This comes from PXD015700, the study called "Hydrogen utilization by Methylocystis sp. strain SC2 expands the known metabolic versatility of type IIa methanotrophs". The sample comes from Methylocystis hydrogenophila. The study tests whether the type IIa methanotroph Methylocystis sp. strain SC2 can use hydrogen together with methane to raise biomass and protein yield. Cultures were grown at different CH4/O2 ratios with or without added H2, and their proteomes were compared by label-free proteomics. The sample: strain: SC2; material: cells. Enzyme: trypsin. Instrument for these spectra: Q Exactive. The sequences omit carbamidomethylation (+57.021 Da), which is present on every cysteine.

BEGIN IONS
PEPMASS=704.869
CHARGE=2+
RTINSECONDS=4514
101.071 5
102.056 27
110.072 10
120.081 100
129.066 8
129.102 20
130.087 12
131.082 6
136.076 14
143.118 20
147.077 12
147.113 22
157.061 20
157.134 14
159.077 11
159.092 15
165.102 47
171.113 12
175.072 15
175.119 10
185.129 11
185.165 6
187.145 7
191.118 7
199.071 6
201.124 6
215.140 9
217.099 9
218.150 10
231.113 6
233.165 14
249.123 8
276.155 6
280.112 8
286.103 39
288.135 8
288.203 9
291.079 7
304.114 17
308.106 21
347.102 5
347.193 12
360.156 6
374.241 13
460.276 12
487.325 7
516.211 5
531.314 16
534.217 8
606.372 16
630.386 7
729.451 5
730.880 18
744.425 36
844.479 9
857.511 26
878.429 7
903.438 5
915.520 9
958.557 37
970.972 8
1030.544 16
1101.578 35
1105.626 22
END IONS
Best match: no reliable match